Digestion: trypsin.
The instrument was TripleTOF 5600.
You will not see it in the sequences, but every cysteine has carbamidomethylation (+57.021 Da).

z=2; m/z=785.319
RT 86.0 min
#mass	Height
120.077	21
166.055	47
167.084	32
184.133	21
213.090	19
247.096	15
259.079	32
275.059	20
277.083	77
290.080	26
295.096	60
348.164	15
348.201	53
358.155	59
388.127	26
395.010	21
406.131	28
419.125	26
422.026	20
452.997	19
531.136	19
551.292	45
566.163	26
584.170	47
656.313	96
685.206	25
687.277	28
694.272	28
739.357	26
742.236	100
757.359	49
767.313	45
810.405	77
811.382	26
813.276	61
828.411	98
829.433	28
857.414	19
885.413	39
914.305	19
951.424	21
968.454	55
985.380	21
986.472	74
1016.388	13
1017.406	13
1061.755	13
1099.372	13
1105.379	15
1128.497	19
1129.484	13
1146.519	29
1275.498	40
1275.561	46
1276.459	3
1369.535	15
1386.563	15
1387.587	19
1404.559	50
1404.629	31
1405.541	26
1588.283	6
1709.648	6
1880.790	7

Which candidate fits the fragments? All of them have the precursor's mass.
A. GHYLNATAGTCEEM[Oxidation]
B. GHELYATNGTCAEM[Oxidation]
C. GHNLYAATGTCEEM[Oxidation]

The peptide is GHYLNATAGTCEEM[Oxidation] (A). Match counts for b and y ions: 15 for A, 4 for B and 12 for C.

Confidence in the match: secure, 99%
Explained peaks:
y1: 166.055
y2-H2O: 277.083
internal CE: 290.080
y2: 295.096
b3: 358.155
y3-H2O: 406.131
internal CEE: 419.125
y4-H2O: 566.163
y4: 584.170
b6: 656.313
y5: 685.206
b13-NH3++: 694.272
b7-H2O: 739.357
y6: 742.236
b7: 757.359
b8-H2O: 810.405
b8-NH3: 811.382
y7: 813.276
b8: 828.411
b9: 885.413
b10-H2O: 968.454
b10: 986.472
b11-H2O: 1128.497
b11-NH3: 1129.484
b11: 1146.519
b12: 1275.561
b13-H2O: 1386.563
b13: 1404.559